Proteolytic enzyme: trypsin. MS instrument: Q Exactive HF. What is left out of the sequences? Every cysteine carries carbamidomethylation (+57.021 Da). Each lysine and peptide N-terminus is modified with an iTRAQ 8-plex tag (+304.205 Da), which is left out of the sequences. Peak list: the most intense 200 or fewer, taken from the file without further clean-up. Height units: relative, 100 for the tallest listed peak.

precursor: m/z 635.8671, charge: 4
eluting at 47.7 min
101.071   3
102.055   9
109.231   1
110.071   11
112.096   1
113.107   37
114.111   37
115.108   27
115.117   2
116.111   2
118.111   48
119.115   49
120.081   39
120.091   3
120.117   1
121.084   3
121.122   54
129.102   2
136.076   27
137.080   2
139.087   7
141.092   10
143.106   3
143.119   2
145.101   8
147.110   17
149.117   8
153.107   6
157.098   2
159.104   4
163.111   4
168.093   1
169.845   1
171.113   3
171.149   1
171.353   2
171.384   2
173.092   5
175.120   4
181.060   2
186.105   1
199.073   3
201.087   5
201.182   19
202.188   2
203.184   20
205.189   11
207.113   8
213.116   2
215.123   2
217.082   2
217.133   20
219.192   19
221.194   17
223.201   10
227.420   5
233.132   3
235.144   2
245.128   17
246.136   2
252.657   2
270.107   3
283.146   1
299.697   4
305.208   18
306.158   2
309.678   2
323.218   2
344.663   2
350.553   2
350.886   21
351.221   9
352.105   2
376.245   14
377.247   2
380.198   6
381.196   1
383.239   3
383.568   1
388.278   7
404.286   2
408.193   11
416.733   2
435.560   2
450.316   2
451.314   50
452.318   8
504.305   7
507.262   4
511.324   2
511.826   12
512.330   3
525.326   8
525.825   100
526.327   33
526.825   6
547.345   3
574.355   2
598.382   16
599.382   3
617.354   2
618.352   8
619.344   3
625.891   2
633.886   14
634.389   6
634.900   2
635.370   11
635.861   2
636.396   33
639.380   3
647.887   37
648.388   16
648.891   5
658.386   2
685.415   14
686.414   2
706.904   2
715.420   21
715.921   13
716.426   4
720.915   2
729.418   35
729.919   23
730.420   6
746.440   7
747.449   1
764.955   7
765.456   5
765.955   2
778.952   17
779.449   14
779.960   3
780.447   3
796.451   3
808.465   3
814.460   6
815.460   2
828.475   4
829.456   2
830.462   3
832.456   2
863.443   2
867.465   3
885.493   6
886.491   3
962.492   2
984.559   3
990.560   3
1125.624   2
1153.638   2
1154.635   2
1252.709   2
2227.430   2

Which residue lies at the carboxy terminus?
Lysine [K].

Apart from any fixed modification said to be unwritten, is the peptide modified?
No, there is none to report.

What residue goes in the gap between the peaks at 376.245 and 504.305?
Subtraction gives 128.060, which matches the residue mass of glutamine (Q) (128.059).

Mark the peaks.
451.31 (y1 +K) | 598.38 (y2 +F) | 299.70 (y2^2) | 685.42 (y3 +S) | 814.46 (y4 +E) | 885.49 (y5 +A) | 984.56 (y6 +V) | 376.25 (b1 +A) | 504.31 (b2 +Q) | 618.35 (b3 +N) | 525.83 (b4^2 +K) | 574.36 (b5^2 +P) | 647.89 (b6^2 +F) | 729.42 (b7^2 +Y) | 778.95 (b8^2 +V) | 828.48 (b9^2 +V) | 796.45 (y4-H2O) | 639.38 (b6-NH3^2) | 720.92 (b7-NH3^2) | 171.11 (internal VA) | 173.09 (internal AE-CO) | 201.09 (internal AE) | 217.08 (internal ES) | 217.13 (internal PF-CO) | 245.13 (internal PF) | 547.35 (internal NK) | 101.07 (Q immonium) | 102.06 (E immonium) | 136.08 (Y immonium) | 305.21 (tag ion) | 113.11 (tag reporter) | 114.11 (tag reporter) | 115.11 (tag reporter) | 115.12 (tag reporter) | 116.11 (tag reporter) | 118.11 (tag reporter) | 119.12 (tag reporter) | 120.12 (tag reporter) | 121.12 (tag reporter) | 137.08 (Y immonium 13C) | 377.25 (b1 13C) | 452.32 (y1 13C) | 526.33 (b4^2 13C) | 526.83 (b4^2 13C2) | 599.38 (y2 13C) | 648.39 (b6^2 13C) | 648.89 (b6^2 13C2) | 686.41 (y3 13C) | 729.92 (b7^2 13C) | 730.42 (b7^2 13C2) | 779.45 (b8^2 13C) | 815.46 (y4 13C) | 886.49 (y5 13C)

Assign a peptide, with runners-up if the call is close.
- AQNKPFYVVAESFK, probability 99%

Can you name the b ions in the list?
b1, b2, b3, b4, b5, b6, b7, b8 and b9.

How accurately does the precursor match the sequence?
Theory gives m/z 635.8714; the error is then -6.8 ppm.

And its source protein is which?
Translation initiation factor eIF2B subunit alpha (EIF2B1, A0A452EQN6), residues 221 to 234.

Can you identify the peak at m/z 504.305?
The ion b2 accounts for m/z 504.305: the first 2 residues (AQ), charge 1+.